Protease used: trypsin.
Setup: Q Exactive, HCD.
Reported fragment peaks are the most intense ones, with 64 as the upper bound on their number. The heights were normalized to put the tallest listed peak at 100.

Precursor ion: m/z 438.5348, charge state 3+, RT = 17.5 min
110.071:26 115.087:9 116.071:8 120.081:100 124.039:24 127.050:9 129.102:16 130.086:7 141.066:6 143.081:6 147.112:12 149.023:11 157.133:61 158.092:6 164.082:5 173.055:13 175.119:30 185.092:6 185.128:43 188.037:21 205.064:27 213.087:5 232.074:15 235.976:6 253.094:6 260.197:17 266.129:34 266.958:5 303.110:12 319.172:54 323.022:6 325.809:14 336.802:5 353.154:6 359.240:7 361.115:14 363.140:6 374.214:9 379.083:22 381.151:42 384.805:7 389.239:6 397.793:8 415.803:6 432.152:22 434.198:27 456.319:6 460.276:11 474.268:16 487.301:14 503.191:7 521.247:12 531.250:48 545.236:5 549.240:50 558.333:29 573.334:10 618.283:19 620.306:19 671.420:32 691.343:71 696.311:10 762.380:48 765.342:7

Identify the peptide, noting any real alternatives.
HN(+0.98)GAPAFSPDGSR
Match probability: 98%

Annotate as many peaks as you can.
imm(H) 110.07 | imm(F) 120.08 | b2^2+ 127.05 | y1-NH3 158.09 | y1 175.12 | b2 253.09 | y5^2+ 266.13 | y3 319.17 | a4 353.15 | b4-H2O 363.14 | b4 381.15 | y4 434.20 | a6 521.25 | y5 531.25 | b6 549.24 | y6 618.28 | b7 696.31

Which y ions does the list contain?
y1, y3, y4, y5 and y6.

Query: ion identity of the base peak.
The m/z 120.081 peak is imm(F), meaning the immonium ion of phenylalanine.

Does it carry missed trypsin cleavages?
There are none.

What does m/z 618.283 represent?
Peak at m/z 618.283, assigned y6: the last 6 residues (SPDGSR), charge 1+.